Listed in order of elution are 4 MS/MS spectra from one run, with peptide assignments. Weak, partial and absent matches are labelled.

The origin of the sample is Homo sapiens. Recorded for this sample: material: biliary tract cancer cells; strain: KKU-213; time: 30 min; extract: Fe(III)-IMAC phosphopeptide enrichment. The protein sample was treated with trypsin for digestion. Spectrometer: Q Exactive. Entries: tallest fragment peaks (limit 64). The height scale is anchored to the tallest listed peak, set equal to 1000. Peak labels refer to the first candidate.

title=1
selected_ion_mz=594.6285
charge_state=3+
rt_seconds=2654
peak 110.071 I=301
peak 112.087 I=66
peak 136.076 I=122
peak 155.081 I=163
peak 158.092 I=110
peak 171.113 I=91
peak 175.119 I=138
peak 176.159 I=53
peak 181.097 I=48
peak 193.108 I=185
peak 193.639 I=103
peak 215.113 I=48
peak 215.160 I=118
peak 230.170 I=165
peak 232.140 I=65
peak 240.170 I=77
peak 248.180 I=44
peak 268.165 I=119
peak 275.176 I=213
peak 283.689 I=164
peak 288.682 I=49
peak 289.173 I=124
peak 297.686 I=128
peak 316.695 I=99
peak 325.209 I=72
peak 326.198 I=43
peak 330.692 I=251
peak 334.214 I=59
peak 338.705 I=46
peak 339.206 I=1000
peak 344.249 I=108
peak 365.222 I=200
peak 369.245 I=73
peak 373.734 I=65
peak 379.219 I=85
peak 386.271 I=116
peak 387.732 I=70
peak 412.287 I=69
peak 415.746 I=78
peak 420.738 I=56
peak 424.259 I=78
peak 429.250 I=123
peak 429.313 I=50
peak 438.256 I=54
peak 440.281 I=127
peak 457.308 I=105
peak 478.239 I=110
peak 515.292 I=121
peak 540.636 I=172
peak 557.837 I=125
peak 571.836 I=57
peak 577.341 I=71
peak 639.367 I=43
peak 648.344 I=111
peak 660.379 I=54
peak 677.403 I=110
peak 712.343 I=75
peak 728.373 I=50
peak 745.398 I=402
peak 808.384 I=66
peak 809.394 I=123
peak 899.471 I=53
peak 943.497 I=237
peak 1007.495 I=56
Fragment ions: y1 at 175.12, y2 at 232.14, y6 at 712.34, y7 at 809.39, y9 at 1007.50, b1 at 386.27, b1^2 at 193.64, b2 at 457.31, b3^2 at 297.69, y1-NH3 at 158.09, y2-NH3 at 215.11, y6-CH4SO at 648.34, y7-CH4SO at 745.40, y9-CH4SO at 943.50, b2-NH3 at 440.28, b3-NH3 at 577.34, b3-H2O^2 at 288.68, b3-NH3^2 at 289.17, b4-H3PO4 at 677.40, b4-H3PO4^2 at 339.21, b5-H3PO4^2 at 387.73, b6-H3PO4^2 at 438.26, b6-H2O^2 at 478.24, b8-H3PO4^2 at 515.29, b9-H3PO4^2 at 571.84, a2 at 429.31, int. PG at 155.08, int. GI at 171.11, int. PGI at 268.17, immonium H at 110.07, immonium R-NH3 at 112.09, immonium Y at 136.08, intact tag at 230.17
Match: (+229.16)-RAHT(+79.97)PTPGIYM(+15.99)GR [confident, 99%]
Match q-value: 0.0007
Protein match: Transformer-2 protein homolog alpha (TRA2A, Q13595)
Taxon: Homo sapiens

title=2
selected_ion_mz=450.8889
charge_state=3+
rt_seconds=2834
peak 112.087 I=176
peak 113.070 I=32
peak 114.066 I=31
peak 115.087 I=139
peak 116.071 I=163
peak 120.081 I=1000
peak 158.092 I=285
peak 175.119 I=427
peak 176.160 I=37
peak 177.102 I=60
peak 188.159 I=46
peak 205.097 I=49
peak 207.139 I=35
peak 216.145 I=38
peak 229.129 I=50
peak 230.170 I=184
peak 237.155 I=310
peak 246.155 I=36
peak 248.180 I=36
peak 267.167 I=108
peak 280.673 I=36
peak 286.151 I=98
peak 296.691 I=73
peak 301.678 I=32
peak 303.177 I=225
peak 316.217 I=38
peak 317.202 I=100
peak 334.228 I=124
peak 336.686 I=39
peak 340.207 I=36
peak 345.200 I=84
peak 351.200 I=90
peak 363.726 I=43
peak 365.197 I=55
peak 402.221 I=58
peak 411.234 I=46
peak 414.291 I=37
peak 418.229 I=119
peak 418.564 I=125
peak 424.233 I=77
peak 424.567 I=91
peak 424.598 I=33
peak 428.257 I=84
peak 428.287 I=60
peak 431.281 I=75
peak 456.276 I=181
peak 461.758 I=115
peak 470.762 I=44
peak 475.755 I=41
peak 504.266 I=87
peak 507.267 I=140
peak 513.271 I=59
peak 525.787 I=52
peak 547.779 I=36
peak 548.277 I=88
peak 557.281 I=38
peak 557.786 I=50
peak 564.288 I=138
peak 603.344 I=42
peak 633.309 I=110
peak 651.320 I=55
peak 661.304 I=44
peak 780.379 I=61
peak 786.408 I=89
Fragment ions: y1 at 175.12, y2 at 246.16, y3 at 303.18, y5 at 507.27, y6 at 564.29, b1 at 317.20, b2^2 at 237.16, y1-NH3 at 158.09, y2-NH3 at 229.13, y3-NH3 at 286.15, y7-H3PO4 at 633.31, y8-H3PO4 at 780.38, b2-NH3 at 456.28, b3-NH3 at 603.34, b4-H3PO4^2 at 345.20, b6-H3PO4^2 at 402.22, b7-H3PO4^2 at 475.76, b8-H3PO4^2 at 504.27, parent-H3PO4^3 at 418.23, int. GF-CO at 177.10, int. GF at 205.10, immonium R-NH3 at 112.09, immonium F at 120.08, intact tag at 230.17, parent-H3PO4^3 iso1 at 418.56
Match: (+229.16)-SRFS(+79.97)GGFGAR [confident, 99%]
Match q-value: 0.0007
Protein match: ATP-dependent RNA helicase DDX3X (DDX3X, O00571)
Taxon: Homo sapiens

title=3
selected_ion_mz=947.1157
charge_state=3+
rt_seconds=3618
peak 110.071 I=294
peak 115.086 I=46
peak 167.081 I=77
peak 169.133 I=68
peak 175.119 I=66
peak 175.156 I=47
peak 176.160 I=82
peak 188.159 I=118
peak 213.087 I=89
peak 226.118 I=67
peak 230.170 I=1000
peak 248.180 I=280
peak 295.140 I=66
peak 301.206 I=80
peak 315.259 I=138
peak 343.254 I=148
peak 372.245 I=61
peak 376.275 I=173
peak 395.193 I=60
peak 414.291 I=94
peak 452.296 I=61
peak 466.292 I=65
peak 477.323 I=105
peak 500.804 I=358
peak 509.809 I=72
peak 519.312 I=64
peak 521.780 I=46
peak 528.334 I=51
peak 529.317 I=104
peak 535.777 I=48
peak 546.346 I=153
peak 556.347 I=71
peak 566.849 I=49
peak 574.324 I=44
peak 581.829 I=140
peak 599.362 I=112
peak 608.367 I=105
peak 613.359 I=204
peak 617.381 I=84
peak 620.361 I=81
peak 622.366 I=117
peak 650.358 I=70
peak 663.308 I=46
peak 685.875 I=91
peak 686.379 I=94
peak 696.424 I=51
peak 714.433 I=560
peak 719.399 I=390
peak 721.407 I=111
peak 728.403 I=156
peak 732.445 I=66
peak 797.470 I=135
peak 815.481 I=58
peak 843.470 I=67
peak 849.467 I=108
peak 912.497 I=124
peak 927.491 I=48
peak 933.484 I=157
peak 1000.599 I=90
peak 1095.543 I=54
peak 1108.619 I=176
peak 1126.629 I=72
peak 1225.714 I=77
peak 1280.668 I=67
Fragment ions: y1 at 376.28, y2 at 477.32, b1 at 343.25, b2 at 414.29, b3 at 574.32, b4^2 at 466.29, y3-H3PO4 at 546.35, y4-H3PO4 at 617.38, y5-H3PO4 at 714.43, b5-H3PO4 at 1000.60, b5-H3PO4^2 at 500.80, b7-H3PO4 at 1225.71, b7-H3PO4^2 at 613.36, b9-H3PO4^2 at 719.40, a1 at 315.26, intact tag at 230.17
Match: (+229.16)-IAC(+57.02)K(+229.16)S(+79.97)PQPDPVDT(+79.97)PAS(+79.97)TK(+229.16) [likely, 75%]

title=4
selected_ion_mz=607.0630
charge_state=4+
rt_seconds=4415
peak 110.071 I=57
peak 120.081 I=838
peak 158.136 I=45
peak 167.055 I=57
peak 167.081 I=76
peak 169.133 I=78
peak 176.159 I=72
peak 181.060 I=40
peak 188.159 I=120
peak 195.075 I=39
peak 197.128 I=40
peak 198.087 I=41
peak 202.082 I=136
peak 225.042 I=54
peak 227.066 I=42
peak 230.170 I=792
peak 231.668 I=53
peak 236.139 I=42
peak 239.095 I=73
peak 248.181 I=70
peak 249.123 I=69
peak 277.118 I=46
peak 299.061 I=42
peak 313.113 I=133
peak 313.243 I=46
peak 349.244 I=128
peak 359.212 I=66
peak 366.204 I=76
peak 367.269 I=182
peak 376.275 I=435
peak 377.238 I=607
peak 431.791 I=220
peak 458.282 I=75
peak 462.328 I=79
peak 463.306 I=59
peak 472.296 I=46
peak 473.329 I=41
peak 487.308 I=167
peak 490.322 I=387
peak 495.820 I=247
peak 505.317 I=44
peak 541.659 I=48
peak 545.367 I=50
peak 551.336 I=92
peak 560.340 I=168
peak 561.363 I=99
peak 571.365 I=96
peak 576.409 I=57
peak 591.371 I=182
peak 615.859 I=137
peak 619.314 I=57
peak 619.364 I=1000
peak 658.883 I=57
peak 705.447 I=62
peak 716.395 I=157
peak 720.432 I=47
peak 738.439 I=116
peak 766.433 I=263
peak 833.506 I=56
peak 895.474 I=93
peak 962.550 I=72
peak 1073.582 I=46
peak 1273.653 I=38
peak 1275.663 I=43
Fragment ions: y1 at 376.28, y2^2 at 367.27, y3^2 at 431.79, y4^2 at 495.82, y5^2 at 560.34, b1 at 377.24, b2 at 490.32, b3 at 619.36, b4 at 766.43, b5 at 895.47, y4-NH3^2 at 487.31, y5-H2O^2 at 551.34, y6-NH3^2 at 615.86, y7-H3PO4^2 at 658.88, y8-H3PO4^2 at 716.40, a1 at 349.24, a2 at 462.33, a3 at 591.37, a4 at 738.44, int. EF-CO at 249.12, int. EF at 277.12, immonium F at 120.08, intact tag at 230.17
Match: (+229.16)-FIEFEDS(+79.97)QEQEK(+229.16)K(+229.16) as its M+1 isotope [confident, 99%]
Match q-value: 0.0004
Protein match: C-Jun-amino-terminal kinase-interacting protein 4 (SPAG9, O60271)
Taxon: Homo sapiens